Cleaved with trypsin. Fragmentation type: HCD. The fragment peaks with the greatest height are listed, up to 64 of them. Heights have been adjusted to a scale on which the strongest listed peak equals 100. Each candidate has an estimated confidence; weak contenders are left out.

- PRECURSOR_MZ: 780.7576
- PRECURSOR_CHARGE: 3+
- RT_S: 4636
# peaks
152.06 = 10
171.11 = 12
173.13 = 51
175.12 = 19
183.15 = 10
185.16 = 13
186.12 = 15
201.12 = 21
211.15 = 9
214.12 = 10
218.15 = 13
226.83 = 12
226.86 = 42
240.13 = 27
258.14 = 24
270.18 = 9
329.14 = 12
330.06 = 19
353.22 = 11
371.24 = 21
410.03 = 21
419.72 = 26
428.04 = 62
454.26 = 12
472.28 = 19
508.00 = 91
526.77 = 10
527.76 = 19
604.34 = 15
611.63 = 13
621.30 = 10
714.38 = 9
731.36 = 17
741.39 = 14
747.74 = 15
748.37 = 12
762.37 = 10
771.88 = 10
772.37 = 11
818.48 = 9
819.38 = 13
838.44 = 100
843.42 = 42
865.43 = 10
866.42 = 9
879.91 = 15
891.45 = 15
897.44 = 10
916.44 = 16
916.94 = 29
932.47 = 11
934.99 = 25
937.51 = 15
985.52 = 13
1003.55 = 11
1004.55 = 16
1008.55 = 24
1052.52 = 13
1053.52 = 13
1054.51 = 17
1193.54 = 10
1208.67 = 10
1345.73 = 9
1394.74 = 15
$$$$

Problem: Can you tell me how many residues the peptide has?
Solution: Peptide length = 22 residues.

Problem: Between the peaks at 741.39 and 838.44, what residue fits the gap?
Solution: The gap is 97.05, which matches proline (P), residue mass 97.05.

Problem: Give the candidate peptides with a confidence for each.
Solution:
- EKLTPTYLGESIAVPHGTVEAK [near certain]

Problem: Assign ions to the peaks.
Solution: 201.12 is y2-NH3; 218.15 is y2; 240.13 is b2-H2O; 258.14 is b2; 353.22 is b3-H2O; 371.24 is b3; 419.72 is y8²⁺; 454.26 is b4-H2O; 472.28 is b4; 604.34 is y6; 621.30 is internal PHGTVE; 741.39 is y7; 838.44 is y8; 934.99 is y18²⁺; 937.51 is y9; 985.52 is y19²⁺; 1003.55 is b9; 1008.55 is y10; 1208.67 is y12; 1394.74 is y14

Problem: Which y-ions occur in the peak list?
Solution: y2, y6, y7, y8, y9, y10, y12, y14, y18 and y19.

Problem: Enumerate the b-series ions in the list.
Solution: b2, b3, b4 and b9.

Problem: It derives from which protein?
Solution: PTS system mannitol-specific EIICBA component (mtlA, P00550), residues 539 to 560.

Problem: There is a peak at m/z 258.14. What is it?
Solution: Peak at m/z 258.14, assigned b2: the first 2 residues (EK), charge 1+.